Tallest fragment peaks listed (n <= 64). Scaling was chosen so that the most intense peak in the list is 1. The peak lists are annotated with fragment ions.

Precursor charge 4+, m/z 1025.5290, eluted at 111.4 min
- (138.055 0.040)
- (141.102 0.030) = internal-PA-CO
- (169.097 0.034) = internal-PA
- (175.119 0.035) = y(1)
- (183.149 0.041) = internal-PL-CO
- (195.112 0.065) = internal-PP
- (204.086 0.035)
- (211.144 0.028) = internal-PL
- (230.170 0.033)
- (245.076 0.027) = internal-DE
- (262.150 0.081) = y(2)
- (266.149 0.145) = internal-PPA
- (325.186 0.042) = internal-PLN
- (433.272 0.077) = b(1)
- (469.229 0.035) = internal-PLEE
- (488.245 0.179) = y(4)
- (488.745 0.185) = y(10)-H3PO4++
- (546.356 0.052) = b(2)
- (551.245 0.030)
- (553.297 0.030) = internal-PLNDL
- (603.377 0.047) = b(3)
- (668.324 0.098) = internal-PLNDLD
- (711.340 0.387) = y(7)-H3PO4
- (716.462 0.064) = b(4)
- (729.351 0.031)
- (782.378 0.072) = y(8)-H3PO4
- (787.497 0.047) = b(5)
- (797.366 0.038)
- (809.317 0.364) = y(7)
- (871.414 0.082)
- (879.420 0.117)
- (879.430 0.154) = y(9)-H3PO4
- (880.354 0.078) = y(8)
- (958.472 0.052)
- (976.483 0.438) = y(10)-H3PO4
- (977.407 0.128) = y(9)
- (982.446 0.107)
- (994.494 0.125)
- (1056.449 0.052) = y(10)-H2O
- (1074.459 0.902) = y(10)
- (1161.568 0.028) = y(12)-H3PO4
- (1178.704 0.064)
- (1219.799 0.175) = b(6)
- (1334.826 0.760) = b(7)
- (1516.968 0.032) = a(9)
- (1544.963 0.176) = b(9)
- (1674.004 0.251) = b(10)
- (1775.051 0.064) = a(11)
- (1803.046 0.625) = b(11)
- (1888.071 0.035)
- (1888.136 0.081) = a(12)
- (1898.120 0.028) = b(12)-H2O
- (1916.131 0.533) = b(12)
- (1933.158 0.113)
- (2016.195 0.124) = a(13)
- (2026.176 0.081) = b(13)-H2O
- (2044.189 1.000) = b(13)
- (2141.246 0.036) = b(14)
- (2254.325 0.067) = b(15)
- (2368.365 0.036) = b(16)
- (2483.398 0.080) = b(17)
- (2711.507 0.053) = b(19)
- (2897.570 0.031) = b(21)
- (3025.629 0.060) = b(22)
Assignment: (tmtpro)-QLGLAK(tmtpro)DPLEEIQPLNDLDEGQPPAPGS(ph)PESR (confidence 99%)
Modifications: a TMTpro tag on the N-terminus, a TMTpro tag on K6 and phosphorylation on S28
Chemical formula: C163[13C]14H287N42[15N]4O62P
Monoisotopic mass: 4098.0808 Da
Precursor error: +1.5 ppm
Intensity explained: 90%
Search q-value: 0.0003
Taxon: Rattus norvegicus
Neutral mass: 4098.087 Da

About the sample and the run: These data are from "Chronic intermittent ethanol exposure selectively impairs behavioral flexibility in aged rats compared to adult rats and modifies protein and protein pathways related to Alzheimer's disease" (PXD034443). The sample is from Rattus norvegicus. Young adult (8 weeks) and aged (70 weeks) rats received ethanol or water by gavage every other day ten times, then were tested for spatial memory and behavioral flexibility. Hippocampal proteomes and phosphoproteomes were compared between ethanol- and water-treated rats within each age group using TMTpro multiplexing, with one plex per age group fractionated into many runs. Recorded for this sample: material: hippocampus; time: young adult (8 weeks old at start); extract: phosphopeptide enrichment; tmt mix: ethanol gavage and water gavage rats; fraction: 3. The digestion used trypsin. MS/MS acquired on Q Exactive HF.